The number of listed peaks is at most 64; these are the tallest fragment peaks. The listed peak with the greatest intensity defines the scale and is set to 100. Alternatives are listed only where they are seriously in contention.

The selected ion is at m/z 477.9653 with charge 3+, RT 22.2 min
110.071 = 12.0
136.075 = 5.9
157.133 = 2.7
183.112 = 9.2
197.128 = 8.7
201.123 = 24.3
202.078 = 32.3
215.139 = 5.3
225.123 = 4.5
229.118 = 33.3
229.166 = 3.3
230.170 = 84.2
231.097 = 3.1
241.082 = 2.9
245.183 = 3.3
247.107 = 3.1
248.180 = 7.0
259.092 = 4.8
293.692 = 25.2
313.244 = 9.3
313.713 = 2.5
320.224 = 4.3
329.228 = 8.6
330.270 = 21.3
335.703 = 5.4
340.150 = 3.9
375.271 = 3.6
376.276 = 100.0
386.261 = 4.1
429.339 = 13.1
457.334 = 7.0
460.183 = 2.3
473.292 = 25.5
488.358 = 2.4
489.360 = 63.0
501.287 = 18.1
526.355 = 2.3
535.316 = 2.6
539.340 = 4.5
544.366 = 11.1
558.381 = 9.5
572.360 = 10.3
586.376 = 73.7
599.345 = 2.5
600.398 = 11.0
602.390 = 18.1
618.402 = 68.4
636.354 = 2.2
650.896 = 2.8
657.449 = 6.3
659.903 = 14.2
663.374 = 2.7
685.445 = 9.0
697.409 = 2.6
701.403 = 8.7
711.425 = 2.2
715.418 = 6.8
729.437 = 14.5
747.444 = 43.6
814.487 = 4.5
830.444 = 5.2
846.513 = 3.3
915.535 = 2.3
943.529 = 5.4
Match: LDK[TMT6plex]VEEIK[TMT6plex]
Confidence: 0.99
Modified residues: a TMT 6/10/11-plex tag on K3 and a TMT 6/10/11-plex tag on K8; Molecular formula: C59[13C]8H116N12[15N]2O19; Monoisotopic mass: 1430.8750 Da; Mass error: -0.7 ppm; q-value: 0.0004
Peak annotations: 376.276 [y1]; 230.170 [intact tag]; 586.376 [b3]; 618.402 [y3]; 489.360 [y2]; 747.444 [y4]; 229.118 [b2]; 473.292 [internal DK[TMT6plex]]; 293.692 [b3^2]; 201.123 [a2]; 602.390 [y6^2]; 729.437 [y4-H2O]; 659.903 [y7^2]; 429.339 [internal K[TMT6plex]V-CO]; 600.398 [y3-H2O]; 572.360 [internal DK[TMT6plex]V]; 558.381 [a3]; 685.445 [b4]; 701.403 [internal DK[TMT6plex]VE]; 457.334 [internal K[TMT6plex]V]; 715.418 [internal K[TMT6plex]VEE]; 657.449 [a4]; 943.529 [b6]; 259.092 [internal EE]; 814.487 [b5]; 245.183 [y2^2]; 846.513 [y5]; 231.097 [internal EE-CO]; 241.082 [internal EE-H2O]; 650.896 [y7-H2O^2]; 915.535 [a6]

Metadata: Sample origin: Chryseobacterium sp. P567. Sample conditions: strain: WX1; material: cells; time: 24 h; medium: doxycycline degradation medium. Digestion: trypsin. Instrument: Orbitrap Exploris 480, HCD.